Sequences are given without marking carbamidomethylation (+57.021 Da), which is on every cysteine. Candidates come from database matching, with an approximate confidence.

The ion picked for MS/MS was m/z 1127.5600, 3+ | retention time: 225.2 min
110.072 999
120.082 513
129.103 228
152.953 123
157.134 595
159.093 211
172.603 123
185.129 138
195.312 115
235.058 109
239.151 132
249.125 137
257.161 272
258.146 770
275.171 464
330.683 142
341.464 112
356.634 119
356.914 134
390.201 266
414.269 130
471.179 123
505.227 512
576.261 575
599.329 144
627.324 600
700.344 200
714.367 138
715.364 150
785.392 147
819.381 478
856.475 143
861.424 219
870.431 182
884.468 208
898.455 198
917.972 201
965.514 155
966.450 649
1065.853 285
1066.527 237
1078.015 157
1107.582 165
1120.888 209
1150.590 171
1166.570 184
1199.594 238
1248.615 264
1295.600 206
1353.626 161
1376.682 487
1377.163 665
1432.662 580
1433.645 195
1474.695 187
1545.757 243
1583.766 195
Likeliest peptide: [+43.0058]-IFTGHTAVVEDVSWHLLHESLFGSVADDQK (0.90)
Modifications: carbamylation on the N-terminus | Calculated mass: 3379.6473 Da | Precursor mass error: +3.2 ppm | Share of listed intensity explained: 50% | Protein: Histone-binding protein RBBP4 (RBBP4, Q09028) | Taxon: Homo sapiens | Observed mass: 3379.658 Da | Residues the ladder does not order: I1-T6, A7-V8, V9-W14, H15-L16, S20-L21, G23-V25, Q29-K30
Fragment matches: y2 +QK (275.171), y3 +D (390.201), y4 +D (505.227), y5 +A (576.261), y8 +GSV (819.381), y9 +F (966.450), y11 +SL (1166.570), y12 +E (1295.600), y13 +H (1432.662), y14 +L (1545.757), y16^2 +HL (898.455), b6 (700.344), b8 +AV (870.431), y2-18 (257.161), y2-17 (258.146), a1 (129.103), internal FT (249.125), immonium H (110.072), immonium F (120.082), immonium W (159.093)

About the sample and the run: Organism of origin: Homo sapiens. Experimental condition: material: peripheral blood mononuclear cells; treatment: inflammatory stimulation plus dexamethasone; extract: nuclear proteins; method: Q Exactive LC-MS/MS. Method used for fragmentation: HCD.